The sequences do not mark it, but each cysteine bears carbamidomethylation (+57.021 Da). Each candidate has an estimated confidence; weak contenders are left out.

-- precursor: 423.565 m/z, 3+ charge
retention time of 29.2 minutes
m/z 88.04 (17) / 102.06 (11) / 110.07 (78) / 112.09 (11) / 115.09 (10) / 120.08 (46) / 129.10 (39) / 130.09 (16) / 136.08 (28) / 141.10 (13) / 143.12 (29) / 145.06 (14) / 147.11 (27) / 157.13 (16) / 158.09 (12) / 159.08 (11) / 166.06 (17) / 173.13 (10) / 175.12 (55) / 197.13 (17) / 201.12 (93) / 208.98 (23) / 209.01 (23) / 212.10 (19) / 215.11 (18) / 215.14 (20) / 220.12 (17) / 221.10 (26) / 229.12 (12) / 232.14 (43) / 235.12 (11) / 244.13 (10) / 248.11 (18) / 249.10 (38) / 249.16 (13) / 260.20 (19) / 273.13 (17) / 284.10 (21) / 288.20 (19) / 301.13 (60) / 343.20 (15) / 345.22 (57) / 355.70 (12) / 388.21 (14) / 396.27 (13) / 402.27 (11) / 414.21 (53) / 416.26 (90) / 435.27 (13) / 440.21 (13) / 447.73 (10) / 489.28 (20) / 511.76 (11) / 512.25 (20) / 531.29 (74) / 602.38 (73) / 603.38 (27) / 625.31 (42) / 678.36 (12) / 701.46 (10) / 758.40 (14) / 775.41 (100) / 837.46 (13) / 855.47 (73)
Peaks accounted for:
m/z 175.12: y1+
m/z 232.14: y2+
m/z 345.22: y3+
m/z 416.26: y4+
m/z 531.29: y5+
m/z 855.47: y8+
m/z 414.21: b3+
m/z 625.31: b5+
m/z 158.09: y1-NH3+
m/z 215.11: y2-NH3+
m/z 837.46: y8-H2O+
m/z 249.16: a2+
m/z 440.21: internal PNID
m/z 88.04: D immonium
m/z 110.07: H immonium
m/z 112.09: R-NH3 immonium
m/z 136.08: Y immonium
Peptide: IYHPNIDALGR
Confidence: 0.99
Modified residues: none; Elemental formula: C57H89N17O16; Theoretical neutral mass: 1267.6673 Da; Bond coverage: 7 of 10

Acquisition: The sample was sourced from Toxoplasma gondii GT1. The study characterises Daughter Cell Scaffold proteins (DCS1, DCS2, PP2A-B2/DCS3) needed for cytokinetic abscission in Toxoplasma gondii tachyzoites. HA-tagged auxin-degradable strains and the parental Tir1 strain were used in anti-HA co-immunoprecipitations, with input and bound fractions analysed by mass spectrometry to find interacting partners. Tachyzoite lysates immunoprecipitated with anti-HA (Protein A beads); inputs urea/trypsin digested, IPs digested with iST kit (Trypsin/LysC); nanoLC C18 90 min gradient on Q Exactive HF, DDA top20 HCD. Experimental condition: material: tachyzoites. Digest: trypsin.